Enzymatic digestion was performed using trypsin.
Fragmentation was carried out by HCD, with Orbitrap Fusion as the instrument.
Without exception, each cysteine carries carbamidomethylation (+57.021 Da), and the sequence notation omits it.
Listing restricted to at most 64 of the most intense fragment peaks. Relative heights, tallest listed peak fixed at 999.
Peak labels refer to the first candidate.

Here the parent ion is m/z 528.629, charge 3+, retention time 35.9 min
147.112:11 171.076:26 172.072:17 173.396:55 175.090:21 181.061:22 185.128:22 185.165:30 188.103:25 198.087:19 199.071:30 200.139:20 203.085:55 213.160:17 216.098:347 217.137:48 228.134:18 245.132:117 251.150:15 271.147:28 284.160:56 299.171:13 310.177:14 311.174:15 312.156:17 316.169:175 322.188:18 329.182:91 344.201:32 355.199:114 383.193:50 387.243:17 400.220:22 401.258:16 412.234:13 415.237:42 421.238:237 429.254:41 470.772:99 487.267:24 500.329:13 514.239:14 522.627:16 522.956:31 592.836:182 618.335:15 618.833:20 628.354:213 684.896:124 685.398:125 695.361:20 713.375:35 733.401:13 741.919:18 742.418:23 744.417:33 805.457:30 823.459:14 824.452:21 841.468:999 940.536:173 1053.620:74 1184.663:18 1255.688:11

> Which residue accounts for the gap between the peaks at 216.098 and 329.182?
Gap of 113.084 observed, consistent with residue mass 113.084 for leucine or isoleucine (L/I).

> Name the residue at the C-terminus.
The residue is lysine (K).

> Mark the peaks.
y1 +K 147.11; y4 +PGW 487.27; y5^2 +R 322.19; y6 +T 744.42; y7 +P 841.47; y7^2 421.24; y8 +V 940.54; y8^2 470.77; y9 +L 1053.62; y10 +M 1184.66; y10^2 592.84; y11^2 +A 628.35; y12^2 +L 684.90; y13^2 +N 741.92; b2 +TN 216.10; b3 +L 329.18; b4 +A 400.22; y2-NH3 316.17; y7-H2O 823.46; y7-H2O^2 412.23; y13-NH3^2 733.40; b2-H2O 198.09; b2-NH3 199.07; b3-H2O 311.17; b3-NH3 312.16; b4-NH3 383.19; b5-NH3 514.24; a2 188.10; p-H2O^3 522.63; p-NH3^3 522.96; int AM-CO 175.09; int LA 185.13; int LV-CO 185.17; int NL-CO 200.14; int AM 203.09; int LV 213.16; int ML-CO 217.14; int NL 228.13; int ML 245.13; int NLA 299.17; int MLV 344.20; int AMLV 415.24; int LAML 429.25; int PTRPGW 695.36; y12^2 M+1 685.40; y13^2 M+1 742.42

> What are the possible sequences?
- TNLAMLVPTRPGWK, 99%